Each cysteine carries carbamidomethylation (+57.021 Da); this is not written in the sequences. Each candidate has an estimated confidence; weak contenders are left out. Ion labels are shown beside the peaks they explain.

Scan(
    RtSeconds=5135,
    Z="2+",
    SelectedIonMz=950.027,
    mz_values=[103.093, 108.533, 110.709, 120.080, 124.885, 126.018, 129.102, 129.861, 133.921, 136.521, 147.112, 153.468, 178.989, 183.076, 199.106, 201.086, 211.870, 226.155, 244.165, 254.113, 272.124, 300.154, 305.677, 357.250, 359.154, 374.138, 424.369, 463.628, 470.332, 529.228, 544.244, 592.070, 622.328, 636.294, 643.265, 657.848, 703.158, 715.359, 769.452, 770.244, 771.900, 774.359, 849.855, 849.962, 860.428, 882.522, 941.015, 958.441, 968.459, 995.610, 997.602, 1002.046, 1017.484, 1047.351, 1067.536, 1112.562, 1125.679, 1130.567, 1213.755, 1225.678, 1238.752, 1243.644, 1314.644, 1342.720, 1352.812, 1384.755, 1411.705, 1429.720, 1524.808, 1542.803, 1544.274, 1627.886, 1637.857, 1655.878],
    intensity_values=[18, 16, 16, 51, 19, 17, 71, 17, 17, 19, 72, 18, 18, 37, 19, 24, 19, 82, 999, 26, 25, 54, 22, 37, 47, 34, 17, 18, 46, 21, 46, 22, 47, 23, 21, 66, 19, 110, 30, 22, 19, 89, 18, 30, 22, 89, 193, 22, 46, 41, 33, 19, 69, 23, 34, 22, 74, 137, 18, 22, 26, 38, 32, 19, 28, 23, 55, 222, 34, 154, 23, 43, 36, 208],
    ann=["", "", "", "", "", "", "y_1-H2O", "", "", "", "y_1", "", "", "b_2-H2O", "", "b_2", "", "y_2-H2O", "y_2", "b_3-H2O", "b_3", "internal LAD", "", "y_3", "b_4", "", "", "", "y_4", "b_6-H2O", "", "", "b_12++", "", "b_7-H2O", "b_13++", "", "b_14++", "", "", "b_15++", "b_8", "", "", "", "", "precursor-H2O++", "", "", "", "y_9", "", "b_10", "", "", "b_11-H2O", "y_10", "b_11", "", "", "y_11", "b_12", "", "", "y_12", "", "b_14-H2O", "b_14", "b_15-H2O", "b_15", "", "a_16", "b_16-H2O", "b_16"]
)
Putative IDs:
- [+42.0106]-ASASSTNLKDILADLIPK, probability 99%
Modified residues: acetylation on the N-terminus
Chemical formula: C83H143N21O29
Theoretical neutral mass: 1898.0361 Da
Explained intensity: 77%
Backbone bonds with an ion: 15 of 17
Neutral mass: 1898.039 Da

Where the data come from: Organism(s): Homo sapiens. Which fragmentation method? HCD.